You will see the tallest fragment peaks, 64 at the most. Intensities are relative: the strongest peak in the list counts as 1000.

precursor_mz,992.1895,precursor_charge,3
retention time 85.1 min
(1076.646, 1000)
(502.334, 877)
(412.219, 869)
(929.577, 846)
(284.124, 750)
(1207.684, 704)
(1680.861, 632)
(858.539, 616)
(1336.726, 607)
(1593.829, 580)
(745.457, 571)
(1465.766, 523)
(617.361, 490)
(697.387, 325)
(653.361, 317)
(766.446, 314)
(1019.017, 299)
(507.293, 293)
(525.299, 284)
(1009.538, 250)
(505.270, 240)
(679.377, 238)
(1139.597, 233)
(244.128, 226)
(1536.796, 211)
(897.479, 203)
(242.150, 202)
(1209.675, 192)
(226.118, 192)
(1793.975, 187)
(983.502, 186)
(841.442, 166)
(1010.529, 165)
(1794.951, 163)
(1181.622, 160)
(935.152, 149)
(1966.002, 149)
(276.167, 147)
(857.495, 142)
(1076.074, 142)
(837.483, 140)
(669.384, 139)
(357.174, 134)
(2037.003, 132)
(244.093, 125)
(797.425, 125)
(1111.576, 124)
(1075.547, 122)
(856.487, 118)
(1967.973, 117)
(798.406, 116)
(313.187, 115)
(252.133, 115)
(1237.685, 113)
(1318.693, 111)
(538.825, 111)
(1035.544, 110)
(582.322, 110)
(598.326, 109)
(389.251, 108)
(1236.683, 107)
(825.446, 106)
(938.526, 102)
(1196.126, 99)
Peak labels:
  276.167 y2
  389.251 y3
  502.334 y4
  617.361 y5
  745.457 y6
  858.539 y7
  929.577 y8
  1076.646 y9
  538.825 y9++
  1680.861 y15
  897.479 y16++
  1966.002 y18
  983.502 y18++
  1019.017 y19++
  1139.597 y22++
  1196.126 y23++
  697.387 b7
  825.446 b9
  938.526 b10
  1181.622 b13
  679.377 b7-H2O
  242.150 internal-IGA
  244.093 internal-AGD
  244.128 internal-KD
  313.187 internal-GAIA
  357.174 internal-IAGD
Peptide: AAP[Oxidation]AEKIGAIAGDLAGAEEM[Oxidation]FALKDLLTR (medium)

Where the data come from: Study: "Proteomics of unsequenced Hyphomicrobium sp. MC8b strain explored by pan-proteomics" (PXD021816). Sample species: Hyphomicrobium sp. MC8b. Experimental condition: strain: MC8b; material: cells; medium: mineral minimal medium; time: exponential phase; genome: PRJEB40967. Digestion was done with trypsin. Spectra from Q Exactive HF.